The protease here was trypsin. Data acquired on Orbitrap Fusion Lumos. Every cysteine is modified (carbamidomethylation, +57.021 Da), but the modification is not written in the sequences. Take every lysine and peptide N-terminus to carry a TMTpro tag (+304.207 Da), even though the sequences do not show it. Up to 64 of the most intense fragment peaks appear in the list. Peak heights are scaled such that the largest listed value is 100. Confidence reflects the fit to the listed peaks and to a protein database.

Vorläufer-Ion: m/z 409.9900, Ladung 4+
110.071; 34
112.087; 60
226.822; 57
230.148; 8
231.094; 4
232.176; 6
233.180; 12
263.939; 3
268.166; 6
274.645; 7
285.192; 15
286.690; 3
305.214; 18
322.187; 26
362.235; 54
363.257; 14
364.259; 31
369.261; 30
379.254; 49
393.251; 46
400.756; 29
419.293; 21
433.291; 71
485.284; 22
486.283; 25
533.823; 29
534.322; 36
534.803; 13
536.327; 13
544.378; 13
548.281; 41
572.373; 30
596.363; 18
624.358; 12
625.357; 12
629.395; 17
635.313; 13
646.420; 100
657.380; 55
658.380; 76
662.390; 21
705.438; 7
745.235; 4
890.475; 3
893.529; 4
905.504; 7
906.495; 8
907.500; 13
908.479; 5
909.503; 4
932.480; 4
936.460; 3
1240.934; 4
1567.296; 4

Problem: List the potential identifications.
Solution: KQHSPEFR, probability 98%

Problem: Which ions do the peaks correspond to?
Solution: 322.187 [y2], 548.281 [y4], 274.645 [y4 2+], 635.313 [y5], 369.261 [b1 2+], 433.291 [b2 2+], 658.380 [b6 2+], 536.327 [b4-H2O 2+], 110.071 [imm(H)], 112.087 [imm(R-NH3)], 305.214 [tag ion]

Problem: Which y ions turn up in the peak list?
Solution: y2, y4 and y5.